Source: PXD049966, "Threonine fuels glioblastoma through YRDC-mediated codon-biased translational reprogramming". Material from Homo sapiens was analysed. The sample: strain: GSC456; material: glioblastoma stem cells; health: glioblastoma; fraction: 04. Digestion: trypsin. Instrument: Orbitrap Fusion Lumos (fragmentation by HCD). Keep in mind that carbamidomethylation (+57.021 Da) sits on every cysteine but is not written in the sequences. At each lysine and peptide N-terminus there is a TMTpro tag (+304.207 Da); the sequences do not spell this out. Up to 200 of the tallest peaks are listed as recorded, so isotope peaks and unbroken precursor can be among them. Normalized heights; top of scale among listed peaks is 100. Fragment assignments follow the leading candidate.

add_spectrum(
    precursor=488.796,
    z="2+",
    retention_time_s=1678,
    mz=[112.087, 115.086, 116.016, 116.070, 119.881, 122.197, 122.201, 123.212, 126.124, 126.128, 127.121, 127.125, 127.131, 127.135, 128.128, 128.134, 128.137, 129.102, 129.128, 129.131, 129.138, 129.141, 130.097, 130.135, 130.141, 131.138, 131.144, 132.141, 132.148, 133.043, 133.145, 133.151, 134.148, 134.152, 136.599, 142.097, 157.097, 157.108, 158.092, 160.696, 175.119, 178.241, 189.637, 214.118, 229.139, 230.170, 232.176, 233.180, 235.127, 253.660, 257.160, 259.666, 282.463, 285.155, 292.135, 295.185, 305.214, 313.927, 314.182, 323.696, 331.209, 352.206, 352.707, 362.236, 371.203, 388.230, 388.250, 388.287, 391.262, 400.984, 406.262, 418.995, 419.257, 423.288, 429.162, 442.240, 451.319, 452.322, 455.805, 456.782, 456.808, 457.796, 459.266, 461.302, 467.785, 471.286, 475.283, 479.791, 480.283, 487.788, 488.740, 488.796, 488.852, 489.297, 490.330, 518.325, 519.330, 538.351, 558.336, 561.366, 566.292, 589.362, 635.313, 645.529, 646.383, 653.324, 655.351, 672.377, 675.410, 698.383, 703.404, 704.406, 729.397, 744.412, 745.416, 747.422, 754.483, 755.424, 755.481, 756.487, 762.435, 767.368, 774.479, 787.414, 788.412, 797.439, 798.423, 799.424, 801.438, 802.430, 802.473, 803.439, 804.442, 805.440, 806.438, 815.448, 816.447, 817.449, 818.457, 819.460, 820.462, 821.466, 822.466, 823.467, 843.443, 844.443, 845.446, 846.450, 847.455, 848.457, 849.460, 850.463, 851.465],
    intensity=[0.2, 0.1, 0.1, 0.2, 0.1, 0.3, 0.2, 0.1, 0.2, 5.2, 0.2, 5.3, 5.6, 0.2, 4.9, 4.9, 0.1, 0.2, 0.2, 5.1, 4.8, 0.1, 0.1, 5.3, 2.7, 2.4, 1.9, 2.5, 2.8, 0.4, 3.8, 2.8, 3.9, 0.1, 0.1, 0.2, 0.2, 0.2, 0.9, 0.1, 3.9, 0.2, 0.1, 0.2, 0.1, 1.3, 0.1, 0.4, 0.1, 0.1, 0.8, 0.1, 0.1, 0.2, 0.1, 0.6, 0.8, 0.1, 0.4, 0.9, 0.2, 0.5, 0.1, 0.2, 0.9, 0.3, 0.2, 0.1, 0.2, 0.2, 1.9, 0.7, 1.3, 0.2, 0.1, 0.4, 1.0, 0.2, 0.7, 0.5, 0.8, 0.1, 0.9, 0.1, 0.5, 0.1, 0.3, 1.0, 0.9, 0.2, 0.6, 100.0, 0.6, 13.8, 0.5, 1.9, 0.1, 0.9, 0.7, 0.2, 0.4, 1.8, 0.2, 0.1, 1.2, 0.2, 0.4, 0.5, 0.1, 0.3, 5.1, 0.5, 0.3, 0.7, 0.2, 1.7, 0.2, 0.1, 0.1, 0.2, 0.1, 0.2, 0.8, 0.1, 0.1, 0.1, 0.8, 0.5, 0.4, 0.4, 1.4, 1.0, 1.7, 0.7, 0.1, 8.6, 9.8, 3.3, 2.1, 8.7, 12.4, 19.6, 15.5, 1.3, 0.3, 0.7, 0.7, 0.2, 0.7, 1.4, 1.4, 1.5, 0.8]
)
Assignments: imm R-NH3 112.087, tag reporter 126.124, tag reporter 126.128, tag reporter 127.121, tag reporter 127.125, tag reporter 127.131, tag reporter 127.135, tag reporter 128.128, tag reporter 128.134, tag reporter 128.137, tag reporter 129.128, tag reporter 129.131, tag reporter 129.138, tag reporter 129.141, tag reporter 130.135, tag reporter 130.141, tag reporter 131.138, tag reporter 131.144, tag reporter 132.141, tag reporter 132.148, tag reporter 133.145, tag reporter 133.151, tag reporter 134.148, tag reporter 134.152, y1-H2O 157.108, y1-NH3 158.092, y1 175.119, internal-GGV 214.118, y2-NH3 257.160, internal-VAGG 285.155, intact tag 305.214, y3-NH3 314.182, y3 331.209, y4-NH3 371.203, y4 388.230, a1 391.262, b1 419.257, y5-NH3 442.240, y5 459.266, p-H2O 2+ 479.791, p-NH3 2+ 480.283, p 2+ 488.796, p 2+ iso1 489.297, b2 518.325, b2 iso1 519.330, y6 558.336, a3 561.366, b3 589.362, b4 646.383, a5 675.410, b5 703.404, b5 iso1 704.406, a6 774.479, b6 802.473
Interpretation: NVAGGVR - 0.99
Modified residues: only the fixed ones; Monoisotopic mass: 975.5786 Da; Bonds covered: 6 of 6; Source protein: Mitochondrial Rho GTPase 2 (RHOT2, Q8IXI1); Position in protein: 236-242; Organism: Homo sapiens